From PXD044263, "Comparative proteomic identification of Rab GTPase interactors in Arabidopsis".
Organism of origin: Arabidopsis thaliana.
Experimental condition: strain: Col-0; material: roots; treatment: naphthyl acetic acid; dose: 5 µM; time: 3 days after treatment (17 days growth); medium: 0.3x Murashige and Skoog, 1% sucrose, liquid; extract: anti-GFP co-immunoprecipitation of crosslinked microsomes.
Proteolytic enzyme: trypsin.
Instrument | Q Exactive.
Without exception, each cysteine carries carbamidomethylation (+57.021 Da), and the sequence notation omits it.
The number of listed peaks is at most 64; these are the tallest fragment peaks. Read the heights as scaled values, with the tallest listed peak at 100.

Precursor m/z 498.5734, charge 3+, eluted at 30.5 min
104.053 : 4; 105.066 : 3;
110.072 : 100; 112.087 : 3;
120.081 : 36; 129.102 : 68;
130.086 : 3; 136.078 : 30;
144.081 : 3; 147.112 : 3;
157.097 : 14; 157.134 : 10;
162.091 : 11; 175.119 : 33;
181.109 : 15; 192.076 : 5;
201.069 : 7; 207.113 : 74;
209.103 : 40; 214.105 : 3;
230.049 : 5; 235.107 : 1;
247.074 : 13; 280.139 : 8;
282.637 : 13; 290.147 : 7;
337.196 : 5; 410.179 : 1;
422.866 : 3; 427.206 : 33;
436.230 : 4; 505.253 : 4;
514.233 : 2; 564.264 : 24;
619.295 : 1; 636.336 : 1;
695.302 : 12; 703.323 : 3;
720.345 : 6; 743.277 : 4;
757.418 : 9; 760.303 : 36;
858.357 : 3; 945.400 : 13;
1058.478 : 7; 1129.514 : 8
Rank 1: GVAHALSYMHHDR (prob. 99%)
Mods: none
Molecular formula: C64H96N22O18S
Theoretical neutral mass: 1492.6994 Da
Mass error: -0.7 ppm
Bond coverage: 11 of 12
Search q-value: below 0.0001
Precursor neutral mass: 1492.698 Da
Matched peaks: 175.119 is y(1)+ | 290.147 is y(2)+ | 427.206 is y(3)+ | 214.105 is y(3)++ | 564.264 is y(4)+ | 282.637 is y(4)++ | 695.302 is y(5)+ | 858.357 is y(6)+ | 945.400 is y(7)+ | 1058.478 is y(8)+ | 1129.514 is y(9)+ | 422.866 is y(10)+++ | 157.097 is b(2)+ | 436.230 is b(5)+ | 636.336 is b(7)+ | 410.179 is y(3)-NH3+ | 129.102 is a(2)+ | 181.109 is internal AH-CO | 209.103 is internal AH | 280.139 is internal AHA | 104.053 is imm. M | 110.072 is imm. H | 112.087 is imm. R-NH3 | 136.078 is imm. Y